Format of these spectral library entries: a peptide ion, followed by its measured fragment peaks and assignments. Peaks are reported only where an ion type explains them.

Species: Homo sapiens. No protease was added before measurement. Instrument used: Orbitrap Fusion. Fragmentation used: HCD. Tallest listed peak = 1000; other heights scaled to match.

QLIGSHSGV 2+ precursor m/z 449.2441
440.238 1000 p-H2O++; 86.096 973 immonium L/I; 543.252 647 y6+; 110.071 486 immonium H; 656.336 330 y7+; 214.155 209 a2+
328.672 164 y7++; 224.139 158 b2-H2O+; 225.098 144 internal-SH; 282.120 132 internal-GSH; 242.150 123 b2+; 84.044 119 immonium Q-NH3
338.207 109 b3-NH3+; 399.199 101 y4+; 525.241 99 y6-H2O+; 369.151 97 internal-GSHS; 118.086 82 y1+; 101.071 73 a1+
381.188 73 y4-H2O+; 638.325 70 y7-H2O+; 353.188 64 b7-H2O++; 264.109 62 internal-GSH-H2O; 309.672 58 b6-H2O++; 486.229 56 y5+
145.061 47 internal-GS; 381.698 44 b8-H2O++; 262.140 44 y3+; 225.124 42 b2-NH3+; 355.234 41 b3+; 481.278 39 b5-H2O+
175.107 38 y2+; 197.103 36 internal-SH-CO
Probability correct: 99%